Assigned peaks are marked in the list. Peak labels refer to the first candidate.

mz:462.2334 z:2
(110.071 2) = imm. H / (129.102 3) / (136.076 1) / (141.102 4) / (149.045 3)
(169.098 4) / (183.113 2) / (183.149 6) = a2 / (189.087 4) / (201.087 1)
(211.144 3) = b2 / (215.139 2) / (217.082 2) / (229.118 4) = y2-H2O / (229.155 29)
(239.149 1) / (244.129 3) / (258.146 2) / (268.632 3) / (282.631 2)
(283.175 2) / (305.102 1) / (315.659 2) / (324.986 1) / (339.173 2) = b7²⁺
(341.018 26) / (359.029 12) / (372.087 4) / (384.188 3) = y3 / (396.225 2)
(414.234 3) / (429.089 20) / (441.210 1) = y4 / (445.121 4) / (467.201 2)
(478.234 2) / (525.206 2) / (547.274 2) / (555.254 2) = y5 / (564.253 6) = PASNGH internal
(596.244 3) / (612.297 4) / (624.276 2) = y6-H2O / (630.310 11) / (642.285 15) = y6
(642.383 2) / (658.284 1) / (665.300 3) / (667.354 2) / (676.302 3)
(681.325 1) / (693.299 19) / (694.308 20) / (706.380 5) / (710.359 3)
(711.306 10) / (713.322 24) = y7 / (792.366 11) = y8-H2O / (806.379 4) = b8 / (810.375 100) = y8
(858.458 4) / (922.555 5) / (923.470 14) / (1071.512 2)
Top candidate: IPASNGHEV, probability 0.99
PTMs: none; Monoisotopic mass: 922.4508 Da; Mass error: +1.5 ppm; Explained intensity: 41%; Bonds covered: 8 of 8; Protein match: Lymphoid enhancer-binding factor 1 (LEF1, Q9UJU2); Species: Homo sapiens

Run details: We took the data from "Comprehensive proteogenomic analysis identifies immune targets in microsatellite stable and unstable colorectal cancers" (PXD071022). The sample analysed here came from Homo sapiens. Conditions of this sample: material: primary tumor tissue (large intestine); clinical group: mucinous adenocarcinoma; extract: HLA class I peptides (W6/32 immunoprecipitation). Keep in mind that nobody digested this sample with a protease before measuring it. The experiment used Orbitrap Ascend as its mass spectrometer.